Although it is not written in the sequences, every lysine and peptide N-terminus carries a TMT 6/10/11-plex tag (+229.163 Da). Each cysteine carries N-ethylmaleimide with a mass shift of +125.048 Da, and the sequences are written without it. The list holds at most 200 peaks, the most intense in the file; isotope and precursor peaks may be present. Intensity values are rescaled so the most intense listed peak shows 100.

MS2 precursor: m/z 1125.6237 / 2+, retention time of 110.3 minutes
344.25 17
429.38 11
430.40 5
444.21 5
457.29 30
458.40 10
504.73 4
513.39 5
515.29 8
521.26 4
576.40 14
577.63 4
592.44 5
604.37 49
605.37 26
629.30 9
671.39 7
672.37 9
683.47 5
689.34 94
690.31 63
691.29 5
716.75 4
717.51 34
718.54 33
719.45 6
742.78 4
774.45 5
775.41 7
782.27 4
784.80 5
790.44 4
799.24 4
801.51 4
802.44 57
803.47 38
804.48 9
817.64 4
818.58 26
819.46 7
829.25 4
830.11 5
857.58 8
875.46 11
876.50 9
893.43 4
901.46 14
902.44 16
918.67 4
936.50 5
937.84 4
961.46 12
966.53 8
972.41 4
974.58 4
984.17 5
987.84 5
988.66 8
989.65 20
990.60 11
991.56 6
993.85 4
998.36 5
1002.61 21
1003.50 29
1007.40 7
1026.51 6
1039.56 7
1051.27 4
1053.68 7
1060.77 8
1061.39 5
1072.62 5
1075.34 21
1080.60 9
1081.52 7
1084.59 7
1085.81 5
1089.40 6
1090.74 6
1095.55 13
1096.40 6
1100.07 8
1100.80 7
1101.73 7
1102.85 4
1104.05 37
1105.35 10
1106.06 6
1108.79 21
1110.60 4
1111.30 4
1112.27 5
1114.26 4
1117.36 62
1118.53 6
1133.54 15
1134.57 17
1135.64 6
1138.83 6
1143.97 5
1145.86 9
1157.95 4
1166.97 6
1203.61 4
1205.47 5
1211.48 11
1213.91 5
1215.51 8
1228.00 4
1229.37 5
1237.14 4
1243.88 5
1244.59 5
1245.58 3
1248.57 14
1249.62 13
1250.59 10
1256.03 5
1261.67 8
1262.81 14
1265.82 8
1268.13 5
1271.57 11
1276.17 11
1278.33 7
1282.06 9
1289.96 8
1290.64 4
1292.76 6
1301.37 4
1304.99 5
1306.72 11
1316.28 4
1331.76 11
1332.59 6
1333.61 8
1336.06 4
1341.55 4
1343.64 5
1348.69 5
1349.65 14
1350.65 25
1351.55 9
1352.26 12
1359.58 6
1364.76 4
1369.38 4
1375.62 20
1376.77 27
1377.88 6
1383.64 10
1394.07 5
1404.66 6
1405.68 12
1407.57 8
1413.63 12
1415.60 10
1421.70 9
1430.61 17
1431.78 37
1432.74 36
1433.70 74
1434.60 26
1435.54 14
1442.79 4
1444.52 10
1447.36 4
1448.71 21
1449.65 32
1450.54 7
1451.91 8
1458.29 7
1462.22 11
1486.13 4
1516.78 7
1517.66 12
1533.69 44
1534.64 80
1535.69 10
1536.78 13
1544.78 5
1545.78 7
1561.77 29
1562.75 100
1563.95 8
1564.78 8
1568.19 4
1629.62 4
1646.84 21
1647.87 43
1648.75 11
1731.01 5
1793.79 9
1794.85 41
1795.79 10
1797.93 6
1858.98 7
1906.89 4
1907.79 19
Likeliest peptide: NLFLTGNQMTVLPAGAFAR
Estimated confidence: 0.99
Other possibilities: none close
Modified residues: only the fixed ones
Calculated monoisotopic mass: 2249.2193 Da
Mass error: +6.0 ppm
Explained intensity: 34%
Bonds covered: 14 of 18
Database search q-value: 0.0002
Species: Mus musculus
Observed mass: 2249.233 Da
Order not shown by the fragments: G15-R19
What each peak is: 344.25 (b1), 429.38 (a2), 457.29 (b2), 458.40 (b2 M+1), 521.26 (y5), 576.40 (a3), 592.44 (y6), 604.37 (b3), 605.37 (b3 M+1), 671.39 (y7-H2O), 672.37 (y7-NH3), 689.34 (y7), 717.51 (b4), 790.44 (a5), 801.51 (b5-NH3), 802.44 (y8), 803.47 (y8 M+1), 818.58 (b5), 819.46 (b5 M+1), 857.58 (b6-H2O), 875.46 (b6), 901.46 (y9), 961.46 (a7), 989.65 (b7), 990.60 (b7 M+1), 1002.61 (y10), 1133.54 (y11), 1244.59 (y12-NH3), 1245.58 (y12-NH3 M+1), 1248.57 (b9), 1249.62 (b9 M+1), 1261.67 (y12), 1331.76 (b10-H2O), 1349.65 (b10), 1375.62 (y13), 1431.78 (b11-NH3), 1432.74 (y14), 1448.71 (b11), 1516.78 (y15-NH3), 1533.69 (y15), 1544.78 (b12-NH3), 1561.77 (b12), 1646.84 (y16), 1793.79 (y17)

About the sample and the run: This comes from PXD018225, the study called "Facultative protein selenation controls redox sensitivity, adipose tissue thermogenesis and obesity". The specimen is from Mus musculus. Cleaved with trypsin. Fragment spectra were generated by CID and measured on LTQ Orbitrap Velos. Expect fragment mass errors of up to 0.5 m/z.